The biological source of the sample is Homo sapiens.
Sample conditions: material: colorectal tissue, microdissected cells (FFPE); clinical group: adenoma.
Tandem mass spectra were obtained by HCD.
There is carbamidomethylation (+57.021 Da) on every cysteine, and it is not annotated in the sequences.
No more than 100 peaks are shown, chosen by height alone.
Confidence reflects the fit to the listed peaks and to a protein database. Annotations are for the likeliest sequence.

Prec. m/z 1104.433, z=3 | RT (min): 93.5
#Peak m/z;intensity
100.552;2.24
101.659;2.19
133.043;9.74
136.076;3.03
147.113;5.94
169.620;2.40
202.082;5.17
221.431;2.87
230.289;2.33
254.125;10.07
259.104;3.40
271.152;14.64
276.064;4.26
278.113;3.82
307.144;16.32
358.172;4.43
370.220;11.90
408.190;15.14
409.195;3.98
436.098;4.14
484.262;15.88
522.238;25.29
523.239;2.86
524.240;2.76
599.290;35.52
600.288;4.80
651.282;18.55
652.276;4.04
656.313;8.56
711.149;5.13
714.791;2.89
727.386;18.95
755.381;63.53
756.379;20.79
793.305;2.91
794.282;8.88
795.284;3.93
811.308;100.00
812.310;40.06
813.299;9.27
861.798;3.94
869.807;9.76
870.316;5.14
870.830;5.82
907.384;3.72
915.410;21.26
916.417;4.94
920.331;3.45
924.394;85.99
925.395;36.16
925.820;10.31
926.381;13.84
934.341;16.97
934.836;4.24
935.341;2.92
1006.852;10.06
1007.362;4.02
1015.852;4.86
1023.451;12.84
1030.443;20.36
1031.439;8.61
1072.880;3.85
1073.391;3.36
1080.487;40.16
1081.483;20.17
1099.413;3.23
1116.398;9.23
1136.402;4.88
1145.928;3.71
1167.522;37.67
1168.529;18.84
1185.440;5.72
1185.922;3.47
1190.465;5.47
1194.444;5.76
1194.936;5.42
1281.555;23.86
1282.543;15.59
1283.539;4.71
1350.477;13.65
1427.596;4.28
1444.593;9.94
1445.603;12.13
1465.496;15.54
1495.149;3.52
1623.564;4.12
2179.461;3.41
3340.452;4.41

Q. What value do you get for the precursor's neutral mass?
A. Computed: 3310.277 Da. Method: (m/z − 1.00728) × 3.

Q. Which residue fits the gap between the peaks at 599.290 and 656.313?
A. The residue matching the gap of 57.023 is glycine (G), residue mass 57.021.

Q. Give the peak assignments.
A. 133.043 [Imm-C(cam)]; 136.076 [Imm-Y]; 147.113 [y1]; 202.082 [internal NS]; 254.125 [b2-NH3]; 259.104 [internal NSG]; 271.152 [b2]; 276.064 [internal CD]; 278.113 [internal YN]; 307.144 [y2]; 358.172 [internal NSGV]; 370.220 [b3]; 408.190 [y3]; 409.195 [y3 M+1]; 436.098 [internal CDC]; 484.262 [b4]; 522.238 [y4]; 523.239 [y4 M+1]; 599.290 [b5]; 600.288 [b5 M+1]; 651.282 [y5]; 656.313 [b6]; 727.386 [a7]; 755.381 [b7]; 756.379 [b7 M+1]; 793.305 [y6-H2O]; 794.282 [y6-NH3]; 795.284 [y6-NH3 M+1]; 811.308 [y6]; 812.310 [y6 M+1]; 869.807 [b15++]; 870.316 [b15++ M+1]; 915.410 [b8]; 916.417 [b8 M+1]; 924.394 [y7]; 925.395 [y7 M+1]; 925.820 [b16-NH3++]; 934.341 [b16++]; 934.836 [b16++ M+1]; 935.341 [b16++ M+2]; 1006.852 [b17-H2O++]; 1007.362 [b17-H2O++ M+1]; 1015.852 [b17++]; 1023.451 [y8]; 1030.443 [b9]; 1031.439 [b9 M+1]; 1072.880 [b18++]; 1080.487 [y9]; 1081.483 [y9 M+1]; 1116.398 [b19++]; 1136.402 [b20-NH3++]; 1167.522 [y10]; 1168.529 [y10 M+1]; 1185.440 [b21-H2O++]; 1185.922 [b21-NH3++]; 1190.465 [b10]; 1194.444 [b21++]; 1194.936 [b21++ M+1]; 1281.555 [y11]; 1350.477 [b11]; 1427.596 [y12-NH3]; 1444.593 [y12]; 1445.603 [y12 M+1]; 1623.564 [b14]

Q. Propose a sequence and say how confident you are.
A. NRVNDGVCDCCDGTDEYNSGVICENTCK (99%)

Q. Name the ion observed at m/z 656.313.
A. The ion observed at m/z 656.313 is b6. It represents the first 6 residues (NRVNDG), charge 1+.

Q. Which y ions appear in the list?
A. y1, y2, y3, y4, y5, y6, y7, y8, y9, y10, y11 and y12.